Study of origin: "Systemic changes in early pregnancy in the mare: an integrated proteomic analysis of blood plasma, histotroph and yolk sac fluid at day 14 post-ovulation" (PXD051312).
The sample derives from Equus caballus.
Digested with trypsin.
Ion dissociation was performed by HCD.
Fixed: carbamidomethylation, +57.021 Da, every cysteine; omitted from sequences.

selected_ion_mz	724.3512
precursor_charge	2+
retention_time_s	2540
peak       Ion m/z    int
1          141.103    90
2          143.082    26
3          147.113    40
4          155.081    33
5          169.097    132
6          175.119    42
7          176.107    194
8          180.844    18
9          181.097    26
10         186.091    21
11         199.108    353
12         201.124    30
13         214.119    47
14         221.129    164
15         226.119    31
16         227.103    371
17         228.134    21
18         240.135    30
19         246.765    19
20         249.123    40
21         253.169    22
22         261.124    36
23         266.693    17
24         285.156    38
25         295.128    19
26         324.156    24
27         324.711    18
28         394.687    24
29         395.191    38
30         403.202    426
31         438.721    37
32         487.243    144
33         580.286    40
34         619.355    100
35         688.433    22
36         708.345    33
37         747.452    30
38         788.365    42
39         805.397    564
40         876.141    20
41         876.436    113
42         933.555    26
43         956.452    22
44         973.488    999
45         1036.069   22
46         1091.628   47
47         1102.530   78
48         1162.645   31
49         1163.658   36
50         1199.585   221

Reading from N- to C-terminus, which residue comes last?
R, that is, arginine.

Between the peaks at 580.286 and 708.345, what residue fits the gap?
The spacing comes out at 128.059. That corresponds to glutamine (Q), residue mass 128.059.

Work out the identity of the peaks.
141.103 -> internal PA-CO, 169.097 -> internal PA, 175.119 -> y1, 181.097 -> internal TP-H2O, 199.108 -> internal TP, 221.129 -> a2, 226.119 -> internal PQ, 227.103 -> internal PE, 249.123 -> b2, 324.156 -> internal PEP, 394.687 -> y6-NH3 2+, 395.191 -> internal PEPA, 403.202 -> y6 2+, 438.721 -> y7 2+, 487.243 -> y8 2+, 580.286 -> y4, 708.345 -> y5, 788.365 -> y6-NH3, 805.397 -> y6, 876.436 -> y7, 956.452 -> y8-NH3, 973.488 -> y8, 1102.530 -> y9, 1199.585 -> y10

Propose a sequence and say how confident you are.
FTPEPAPQNYQR
Confidence: very high, 99%

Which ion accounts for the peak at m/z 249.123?
What appears at m/z 249.123 is b2, namely the first 2 residues (FT), charge 1+.

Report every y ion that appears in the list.
y1, y4, y5, y6, y7, y8, y9 and y10.

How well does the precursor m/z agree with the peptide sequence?
Calc. m/z 724.3519, error -0.9 ppm.

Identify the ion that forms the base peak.
mz=973.488; ion=y8; description=the last 8 residues (PAPQNYQR), charge 1+